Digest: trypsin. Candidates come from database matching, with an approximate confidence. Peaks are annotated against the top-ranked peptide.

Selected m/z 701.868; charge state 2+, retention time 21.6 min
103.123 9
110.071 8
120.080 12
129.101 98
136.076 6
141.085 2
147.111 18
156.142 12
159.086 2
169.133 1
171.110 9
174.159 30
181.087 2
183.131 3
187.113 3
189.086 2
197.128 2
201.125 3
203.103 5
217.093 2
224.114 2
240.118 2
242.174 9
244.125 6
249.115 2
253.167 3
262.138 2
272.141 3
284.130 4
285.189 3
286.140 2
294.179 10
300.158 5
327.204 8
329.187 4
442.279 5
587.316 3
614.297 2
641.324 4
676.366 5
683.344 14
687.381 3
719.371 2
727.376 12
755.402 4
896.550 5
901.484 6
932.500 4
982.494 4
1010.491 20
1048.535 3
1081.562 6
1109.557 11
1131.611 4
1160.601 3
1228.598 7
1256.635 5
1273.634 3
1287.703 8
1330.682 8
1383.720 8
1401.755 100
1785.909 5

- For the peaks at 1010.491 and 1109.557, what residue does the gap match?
  The residue matching the gap of 99.066 is valine (V), residue mass 99.068.

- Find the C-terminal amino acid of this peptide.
  K, that is, lysine.

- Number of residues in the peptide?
  It has 13 residues.

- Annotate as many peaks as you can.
  120.080,Imm-F
129.101,y1-H2O
147.111,y1
294.179,y2
614.297,b6
676.366,y6
727.376,b7
982.494,a10
1010.491,b10
1081.562,a11
1109.557,b11
1131.611,y11
1256.635,b12
1287.703,y12

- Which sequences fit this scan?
  DRPTGSLPGEVFK
Est. probability: 99%

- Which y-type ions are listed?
  y1, y2, y6, y11 and y12.

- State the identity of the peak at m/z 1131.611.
  The peak at m/z 1131.611 is assigned to y11, which represents the last 11 residues (PTGSLPGEVFK), charge 1+.

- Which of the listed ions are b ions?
  b6, b7, b10, b11 and b12.